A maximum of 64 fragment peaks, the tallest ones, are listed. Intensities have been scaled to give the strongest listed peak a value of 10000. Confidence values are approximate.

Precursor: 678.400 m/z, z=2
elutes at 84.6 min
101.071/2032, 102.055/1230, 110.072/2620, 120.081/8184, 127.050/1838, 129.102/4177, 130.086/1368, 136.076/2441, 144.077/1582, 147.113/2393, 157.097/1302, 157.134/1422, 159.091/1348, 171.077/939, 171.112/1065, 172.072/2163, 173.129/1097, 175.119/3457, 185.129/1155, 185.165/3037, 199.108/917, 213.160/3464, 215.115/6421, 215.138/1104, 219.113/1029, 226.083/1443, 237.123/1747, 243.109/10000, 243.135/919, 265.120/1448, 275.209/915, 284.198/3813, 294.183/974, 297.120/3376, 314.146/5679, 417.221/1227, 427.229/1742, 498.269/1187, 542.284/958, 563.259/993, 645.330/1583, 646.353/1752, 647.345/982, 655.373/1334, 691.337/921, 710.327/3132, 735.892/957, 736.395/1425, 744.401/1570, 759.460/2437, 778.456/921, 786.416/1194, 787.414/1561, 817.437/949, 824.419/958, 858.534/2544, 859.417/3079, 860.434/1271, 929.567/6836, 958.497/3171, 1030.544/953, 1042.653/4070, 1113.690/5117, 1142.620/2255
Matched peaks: y1 +K at 147.113 | y2 +K at 275.209 | y6 at 759.460 | y7 +V at 858.534 | y8 +A at 929.567 | y9 +I at 1042.653 | y10 +A at 1113.690 | b1 +(+57.02)-N at 172.072 | b2 +A at 243.109 | b3 +A at 314.146 | b4 +I at 427.229 | b5 +A at 498.269 | y1-H2O at 129.102 | y1-NH3 at 130.086 | b2-NH3 at 226.083 | b3-NH3 at 297.120 | a1 at 144.077 | a2 at 215.115 | int(AI-CO) at 157.134 | int(AV) at 171.112 | int(AI) at 185.129 | int(VL-CO) at 185.165 | int(VL) at 213.160 | int(LE-CO) at 215.138 | int(LE) at 243.135 | int(IAV) at 284.198 | immonium E at 102.055
Rank 1: (+57.02)-NAAIAVLEELKK
Confidence: 75%
Next best: something else (25%)
Observed mass: 1354.785 Da

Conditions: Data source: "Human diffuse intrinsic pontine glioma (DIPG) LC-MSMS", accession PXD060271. Sample: Homo sapiens. For digestion, trypsin was used. Instrument and fragmentation method: Q Exactive HF, HCD.